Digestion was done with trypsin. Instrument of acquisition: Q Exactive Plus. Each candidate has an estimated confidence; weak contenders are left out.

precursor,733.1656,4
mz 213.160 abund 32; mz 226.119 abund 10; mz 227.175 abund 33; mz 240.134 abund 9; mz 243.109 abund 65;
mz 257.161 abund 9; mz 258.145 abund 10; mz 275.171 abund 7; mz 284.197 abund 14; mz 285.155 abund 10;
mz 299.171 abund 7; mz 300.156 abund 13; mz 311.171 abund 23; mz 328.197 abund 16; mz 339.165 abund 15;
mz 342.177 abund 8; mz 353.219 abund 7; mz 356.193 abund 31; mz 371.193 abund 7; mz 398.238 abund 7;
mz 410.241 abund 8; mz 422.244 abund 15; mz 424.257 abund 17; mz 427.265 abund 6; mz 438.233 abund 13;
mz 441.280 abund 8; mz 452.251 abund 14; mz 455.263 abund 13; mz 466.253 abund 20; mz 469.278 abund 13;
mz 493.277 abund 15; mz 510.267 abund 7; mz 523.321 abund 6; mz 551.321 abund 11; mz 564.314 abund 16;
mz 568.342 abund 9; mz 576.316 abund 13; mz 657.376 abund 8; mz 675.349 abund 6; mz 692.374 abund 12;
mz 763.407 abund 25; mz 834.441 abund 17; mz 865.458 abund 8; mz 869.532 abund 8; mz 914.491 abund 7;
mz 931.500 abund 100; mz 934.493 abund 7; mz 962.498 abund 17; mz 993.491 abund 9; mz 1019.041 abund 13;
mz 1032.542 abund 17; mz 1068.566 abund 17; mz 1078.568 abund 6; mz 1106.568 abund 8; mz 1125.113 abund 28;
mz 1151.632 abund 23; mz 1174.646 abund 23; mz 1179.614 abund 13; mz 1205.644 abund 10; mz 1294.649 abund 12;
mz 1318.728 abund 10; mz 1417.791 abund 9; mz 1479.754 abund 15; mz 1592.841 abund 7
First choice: LLGNAIVIVLGHHLGKDFTPAAQAAFQK
Match probability: 99%
Modified residues: none
Calculated monoisotopic mass: 2928.6338 Da
Matched intensity: 70%
Bond coverage: 23 of 27
Residues the ladder does not order: G11-H12, G15-K16, Q27-K28
Fragment assignments:
mz 213.160 abund 32 int IV; mz 226.119 abund 10 unknown; mz 227.175 abund 33 b2; mz 240.134 abund 9 int PAA; mz 243.109 abund 65 int GNA;
mz 257.161 abund 9 y2-H2O; mz 258.145 abund 10 y2-NH3; mz 275.171 abund 7 y2; mz 284.197 abund 14 b3; mz 285.155 abund 10 int LGN;
mz 299.171 abund 7 int NAI; mz 300.156 abund 13 unknown; mz 311.171 abund 23 unknown; mz 328.197 abund 16 unknown; mz 339.165 abund 15 unknown;
mz 342.177 abund 8 int AAQA; mz 353.219 abund 7 unknown; mz 356.193 abund 31 int LGNA; mz 371.193 abund 7 unknown; mz 398.238 abund 7 b4;
mz 410.241 abund 8 unknown; mz 422.244 abund 15 y3; mz 424.257 abund 17 unknown; mz 427.265 abund 6 unknown; mz 438.233 abund 13 unknown;
mz 441.280 abund 8 a5; mz 452.251 abund 14 b5-NH3; mz 455.263 abund 13 unknown; mz 466.253 abund 20 y9^2; mz 469.278 abund 13 b5;
mz 493.277 abund 15 y4; mz 510.267 abund 7 int PAAQAA; mz 523.321 abund 6 unknown; mz 551.321 abund 11 unknown; mz 564.314 abund 16 y5;
mz 568.342 abund 9 unknown; mz 576.316 abund 13 unknown; mz 657.376 abund 8 unknown; mz 675.349 abund 6 y6-NH3; mz 692.374 abund 12 y6;
mz 763.407 abund 25 y7; mz 834.441 abund 17 y8; mz 865.458 abund 8 y16^2; mz 869.532 abund 8 unknown; mz 914.491 abund 7 unknown;
mz 931.500 abund 100 y9; mz 934.493 abund 7 unknown; mz 962.498 abund 17 y18^2; mz 993.491 abund 9 unknown; mz 1019.041 abund 13 y19^2;
mz 1032.542 abund 17 y10; mz 1068.566 abund 17 y20^2; mz 1078.568 abund 6 unknown; mz 1106.568 abund 8 unknown; mz 1125.113 abund 28 y21^2;
mz 1151.632 abund 23 unknown; mz 1174.646 abund 23 y22^2; mz 1179.614 abund 13 y11; mz 1205.644 abund 10 unknown; mz 1294.649 abund 12 y12;
mz 1318.728 abund 10 unknown; mz 1417.791 abund 9 unknown; mz 1479.754 abund 15 y14; mz 1592.841 abund 7 y15